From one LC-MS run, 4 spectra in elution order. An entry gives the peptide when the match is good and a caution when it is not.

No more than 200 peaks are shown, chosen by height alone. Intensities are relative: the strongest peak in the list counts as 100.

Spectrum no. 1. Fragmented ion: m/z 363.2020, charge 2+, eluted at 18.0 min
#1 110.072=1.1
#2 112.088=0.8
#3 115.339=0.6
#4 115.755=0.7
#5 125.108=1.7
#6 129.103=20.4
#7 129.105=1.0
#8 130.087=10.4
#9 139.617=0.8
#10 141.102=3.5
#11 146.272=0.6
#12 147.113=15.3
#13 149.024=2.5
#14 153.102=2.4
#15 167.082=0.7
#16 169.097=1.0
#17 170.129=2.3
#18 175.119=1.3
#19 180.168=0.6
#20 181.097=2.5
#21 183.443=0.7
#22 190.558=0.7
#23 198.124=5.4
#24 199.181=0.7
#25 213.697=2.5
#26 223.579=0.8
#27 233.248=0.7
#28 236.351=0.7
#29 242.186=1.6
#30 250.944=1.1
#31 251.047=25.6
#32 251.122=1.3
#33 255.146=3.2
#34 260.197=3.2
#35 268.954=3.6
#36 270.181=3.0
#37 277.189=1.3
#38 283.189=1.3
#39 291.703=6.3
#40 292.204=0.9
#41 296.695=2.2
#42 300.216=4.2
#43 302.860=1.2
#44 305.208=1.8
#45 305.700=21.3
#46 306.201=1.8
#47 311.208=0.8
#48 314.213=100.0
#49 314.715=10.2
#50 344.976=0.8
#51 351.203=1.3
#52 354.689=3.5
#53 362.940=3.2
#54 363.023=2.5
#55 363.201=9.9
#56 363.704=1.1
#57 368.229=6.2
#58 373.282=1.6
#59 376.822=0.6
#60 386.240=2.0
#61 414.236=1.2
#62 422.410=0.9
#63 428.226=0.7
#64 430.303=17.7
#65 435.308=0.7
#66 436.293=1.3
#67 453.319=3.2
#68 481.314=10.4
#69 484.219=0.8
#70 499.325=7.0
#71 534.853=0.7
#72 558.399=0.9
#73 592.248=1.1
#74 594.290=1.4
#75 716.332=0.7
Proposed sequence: none found

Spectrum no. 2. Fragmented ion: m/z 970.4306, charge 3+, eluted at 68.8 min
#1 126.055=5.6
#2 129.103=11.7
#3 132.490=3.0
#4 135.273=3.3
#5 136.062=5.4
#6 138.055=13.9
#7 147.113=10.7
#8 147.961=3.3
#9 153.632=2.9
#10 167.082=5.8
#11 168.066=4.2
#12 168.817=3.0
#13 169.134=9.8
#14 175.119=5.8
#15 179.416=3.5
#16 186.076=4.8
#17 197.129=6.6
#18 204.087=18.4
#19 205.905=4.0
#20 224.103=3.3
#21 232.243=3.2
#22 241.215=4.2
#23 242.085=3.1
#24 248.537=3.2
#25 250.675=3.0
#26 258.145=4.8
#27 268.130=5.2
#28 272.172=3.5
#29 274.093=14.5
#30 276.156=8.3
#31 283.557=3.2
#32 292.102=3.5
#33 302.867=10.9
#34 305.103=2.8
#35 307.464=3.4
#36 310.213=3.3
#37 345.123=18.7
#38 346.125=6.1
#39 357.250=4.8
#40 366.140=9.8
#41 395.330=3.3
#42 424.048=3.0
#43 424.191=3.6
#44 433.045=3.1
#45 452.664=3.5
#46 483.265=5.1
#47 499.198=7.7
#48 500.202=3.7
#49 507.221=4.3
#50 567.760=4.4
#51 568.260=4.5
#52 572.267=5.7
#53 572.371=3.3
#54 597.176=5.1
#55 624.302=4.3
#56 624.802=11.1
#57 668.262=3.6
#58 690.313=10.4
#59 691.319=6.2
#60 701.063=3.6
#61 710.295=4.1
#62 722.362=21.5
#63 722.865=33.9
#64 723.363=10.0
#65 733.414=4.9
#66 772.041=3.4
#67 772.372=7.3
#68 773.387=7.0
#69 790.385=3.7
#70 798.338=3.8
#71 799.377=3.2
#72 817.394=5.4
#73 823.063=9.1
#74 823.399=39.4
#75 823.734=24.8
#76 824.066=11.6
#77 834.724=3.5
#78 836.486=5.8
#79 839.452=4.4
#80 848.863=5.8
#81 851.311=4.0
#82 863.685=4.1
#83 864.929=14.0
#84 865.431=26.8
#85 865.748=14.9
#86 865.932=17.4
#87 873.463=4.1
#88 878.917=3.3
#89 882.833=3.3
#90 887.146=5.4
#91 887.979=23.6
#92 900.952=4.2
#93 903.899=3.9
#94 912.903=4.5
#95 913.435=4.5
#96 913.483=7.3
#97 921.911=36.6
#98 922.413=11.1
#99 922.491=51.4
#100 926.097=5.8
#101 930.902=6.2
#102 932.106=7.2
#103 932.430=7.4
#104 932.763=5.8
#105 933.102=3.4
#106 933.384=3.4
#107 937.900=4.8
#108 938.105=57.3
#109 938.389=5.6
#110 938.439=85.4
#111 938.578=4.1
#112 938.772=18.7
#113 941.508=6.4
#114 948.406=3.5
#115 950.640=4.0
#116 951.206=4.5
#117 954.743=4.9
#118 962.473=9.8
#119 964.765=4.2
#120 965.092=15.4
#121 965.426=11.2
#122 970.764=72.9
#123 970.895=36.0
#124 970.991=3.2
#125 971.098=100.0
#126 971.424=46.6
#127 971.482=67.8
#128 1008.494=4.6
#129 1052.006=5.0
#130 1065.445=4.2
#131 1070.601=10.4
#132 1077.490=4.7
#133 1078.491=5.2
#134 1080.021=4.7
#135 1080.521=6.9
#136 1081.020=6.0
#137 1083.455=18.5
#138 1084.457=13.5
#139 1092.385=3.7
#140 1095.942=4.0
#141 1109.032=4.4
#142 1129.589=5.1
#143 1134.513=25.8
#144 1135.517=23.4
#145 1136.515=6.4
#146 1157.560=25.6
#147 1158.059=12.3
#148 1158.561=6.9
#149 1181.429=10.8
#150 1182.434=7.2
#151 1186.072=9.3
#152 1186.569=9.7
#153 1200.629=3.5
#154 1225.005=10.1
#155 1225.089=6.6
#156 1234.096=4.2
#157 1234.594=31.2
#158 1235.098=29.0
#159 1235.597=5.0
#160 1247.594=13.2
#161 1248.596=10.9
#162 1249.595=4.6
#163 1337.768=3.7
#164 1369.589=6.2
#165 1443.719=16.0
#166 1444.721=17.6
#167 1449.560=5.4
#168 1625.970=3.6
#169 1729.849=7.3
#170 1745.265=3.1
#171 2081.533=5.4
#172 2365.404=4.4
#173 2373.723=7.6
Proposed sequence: unassigned

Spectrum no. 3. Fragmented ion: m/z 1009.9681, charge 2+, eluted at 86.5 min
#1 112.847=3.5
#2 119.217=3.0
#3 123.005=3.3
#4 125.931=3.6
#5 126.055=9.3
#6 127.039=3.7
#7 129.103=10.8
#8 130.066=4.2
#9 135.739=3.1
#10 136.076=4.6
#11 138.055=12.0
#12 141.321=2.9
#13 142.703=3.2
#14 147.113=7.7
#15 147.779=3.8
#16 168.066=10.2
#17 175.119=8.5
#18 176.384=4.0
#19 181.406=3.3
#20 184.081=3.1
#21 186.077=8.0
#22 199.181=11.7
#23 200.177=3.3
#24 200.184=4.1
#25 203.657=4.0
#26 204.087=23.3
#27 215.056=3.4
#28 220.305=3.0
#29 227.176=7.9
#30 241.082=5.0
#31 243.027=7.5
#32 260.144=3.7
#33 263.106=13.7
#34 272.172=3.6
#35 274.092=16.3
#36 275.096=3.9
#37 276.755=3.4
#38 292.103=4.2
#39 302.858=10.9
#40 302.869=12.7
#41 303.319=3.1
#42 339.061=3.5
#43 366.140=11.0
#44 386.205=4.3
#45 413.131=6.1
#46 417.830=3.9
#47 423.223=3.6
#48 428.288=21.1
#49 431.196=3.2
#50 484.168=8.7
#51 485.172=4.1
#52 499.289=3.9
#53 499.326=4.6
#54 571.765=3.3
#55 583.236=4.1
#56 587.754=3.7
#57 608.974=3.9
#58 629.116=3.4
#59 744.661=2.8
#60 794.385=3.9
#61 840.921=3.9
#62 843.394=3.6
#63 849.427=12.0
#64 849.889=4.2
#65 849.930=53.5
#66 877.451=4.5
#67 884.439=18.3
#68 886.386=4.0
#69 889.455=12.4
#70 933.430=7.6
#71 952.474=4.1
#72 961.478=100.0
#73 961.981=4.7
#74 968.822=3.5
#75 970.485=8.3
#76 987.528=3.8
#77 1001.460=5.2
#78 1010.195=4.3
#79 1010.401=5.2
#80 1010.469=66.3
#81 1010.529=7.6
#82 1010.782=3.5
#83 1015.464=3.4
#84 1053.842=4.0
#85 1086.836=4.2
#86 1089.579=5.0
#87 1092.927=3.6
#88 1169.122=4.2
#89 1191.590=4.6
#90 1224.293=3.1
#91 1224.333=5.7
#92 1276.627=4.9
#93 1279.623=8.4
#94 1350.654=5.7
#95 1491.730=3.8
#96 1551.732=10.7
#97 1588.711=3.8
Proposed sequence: no confident match

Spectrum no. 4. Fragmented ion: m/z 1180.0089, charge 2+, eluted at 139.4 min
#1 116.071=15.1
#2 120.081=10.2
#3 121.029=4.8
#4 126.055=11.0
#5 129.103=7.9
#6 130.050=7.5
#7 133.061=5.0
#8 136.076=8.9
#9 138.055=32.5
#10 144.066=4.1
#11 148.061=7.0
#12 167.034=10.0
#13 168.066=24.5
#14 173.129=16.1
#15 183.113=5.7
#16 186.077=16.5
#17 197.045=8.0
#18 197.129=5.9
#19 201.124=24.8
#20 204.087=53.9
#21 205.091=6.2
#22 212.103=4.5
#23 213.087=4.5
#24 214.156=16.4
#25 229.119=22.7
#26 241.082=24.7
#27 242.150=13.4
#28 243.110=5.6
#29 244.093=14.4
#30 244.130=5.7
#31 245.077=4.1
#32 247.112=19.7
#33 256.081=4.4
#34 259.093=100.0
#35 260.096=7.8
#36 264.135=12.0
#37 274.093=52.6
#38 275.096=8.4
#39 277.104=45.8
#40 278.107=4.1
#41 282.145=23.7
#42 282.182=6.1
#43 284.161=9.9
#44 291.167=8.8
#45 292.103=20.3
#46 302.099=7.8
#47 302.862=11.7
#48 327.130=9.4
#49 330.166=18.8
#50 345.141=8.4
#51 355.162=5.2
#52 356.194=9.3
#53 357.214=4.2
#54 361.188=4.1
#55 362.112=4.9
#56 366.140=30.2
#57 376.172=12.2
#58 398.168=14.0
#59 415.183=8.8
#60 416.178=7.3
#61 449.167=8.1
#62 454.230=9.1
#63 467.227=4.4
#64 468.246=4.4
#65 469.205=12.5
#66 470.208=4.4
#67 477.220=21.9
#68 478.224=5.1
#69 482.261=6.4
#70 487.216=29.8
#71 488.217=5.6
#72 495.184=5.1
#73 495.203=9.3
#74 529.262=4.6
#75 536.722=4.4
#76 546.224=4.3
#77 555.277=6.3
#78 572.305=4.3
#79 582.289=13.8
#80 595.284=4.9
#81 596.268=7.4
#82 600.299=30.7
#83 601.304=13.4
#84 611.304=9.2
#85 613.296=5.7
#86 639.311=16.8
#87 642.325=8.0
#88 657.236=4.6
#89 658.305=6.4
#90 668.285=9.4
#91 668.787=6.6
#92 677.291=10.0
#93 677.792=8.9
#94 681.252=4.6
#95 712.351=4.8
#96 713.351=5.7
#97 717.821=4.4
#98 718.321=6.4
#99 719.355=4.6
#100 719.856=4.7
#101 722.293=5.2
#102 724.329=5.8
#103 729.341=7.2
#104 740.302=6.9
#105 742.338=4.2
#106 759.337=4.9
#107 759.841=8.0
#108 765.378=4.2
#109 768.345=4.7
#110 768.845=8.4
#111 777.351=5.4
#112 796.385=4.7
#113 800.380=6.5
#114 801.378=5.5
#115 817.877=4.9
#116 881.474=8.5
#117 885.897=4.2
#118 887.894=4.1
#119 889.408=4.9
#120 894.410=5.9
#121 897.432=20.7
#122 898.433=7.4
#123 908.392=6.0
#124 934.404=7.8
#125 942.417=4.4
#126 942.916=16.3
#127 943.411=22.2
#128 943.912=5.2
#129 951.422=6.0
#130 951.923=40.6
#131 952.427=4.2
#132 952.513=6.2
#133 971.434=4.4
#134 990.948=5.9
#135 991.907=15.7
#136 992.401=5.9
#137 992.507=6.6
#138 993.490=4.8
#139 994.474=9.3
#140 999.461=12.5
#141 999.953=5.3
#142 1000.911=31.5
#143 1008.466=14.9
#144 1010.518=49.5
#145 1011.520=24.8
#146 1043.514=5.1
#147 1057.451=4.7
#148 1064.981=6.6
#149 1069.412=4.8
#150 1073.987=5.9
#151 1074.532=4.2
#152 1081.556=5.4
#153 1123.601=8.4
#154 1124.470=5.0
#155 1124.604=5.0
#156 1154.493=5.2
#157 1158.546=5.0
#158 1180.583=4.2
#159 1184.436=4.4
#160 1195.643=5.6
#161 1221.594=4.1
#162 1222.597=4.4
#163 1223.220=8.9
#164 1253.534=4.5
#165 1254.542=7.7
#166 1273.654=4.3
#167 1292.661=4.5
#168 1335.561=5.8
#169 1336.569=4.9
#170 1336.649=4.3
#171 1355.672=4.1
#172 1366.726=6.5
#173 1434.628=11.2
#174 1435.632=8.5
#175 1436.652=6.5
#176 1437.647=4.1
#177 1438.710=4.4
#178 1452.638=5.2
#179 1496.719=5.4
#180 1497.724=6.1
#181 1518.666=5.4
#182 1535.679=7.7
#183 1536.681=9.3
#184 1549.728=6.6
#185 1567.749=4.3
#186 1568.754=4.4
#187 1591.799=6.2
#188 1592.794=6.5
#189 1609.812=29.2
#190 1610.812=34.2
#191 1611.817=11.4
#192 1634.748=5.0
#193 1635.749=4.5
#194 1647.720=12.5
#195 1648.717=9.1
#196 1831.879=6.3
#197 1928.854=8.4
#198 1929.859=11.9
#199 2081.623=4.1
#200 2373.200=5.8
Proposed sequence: QINQEEFKGFS[Phospho]YFGEDLMP
Estimated confidence: tentative, 60%
Fragment ions: y1 (116.07), imm. F (120.08), imm. Y (136.08), a2 (214.16), b2 (242.15), y2 (247.11), b3 (356.19), b4-NH3 (467.23), b5-H2O (595.28), b5-NH3 (596.27), b10^2 (611.30), b5 (613.30), b6-H2O (724.33), b6 (742.34), b7 (889.41), b16-H3PO4^2 (951.42), b16-NH3^2 (991.91), b16-NH3^2 iso1 (992.40), b9 (1074.53), b10 (1221.59), b10 iso1 (1222.60)

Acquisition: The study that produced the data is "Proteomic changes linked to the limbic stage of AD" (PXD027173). The sample was sourced from Homo sapiens. Experimental condition: material: brain tissue, entorhinal cortex; clinical group: Alzheimer's disease (Braak stage III-IV); extract: Fe(III)-IMAC phosphopeptide enrichment. The peptides result from digestion with trypsin. Which instrument and fragmentation? Q Exactive HF and HCD.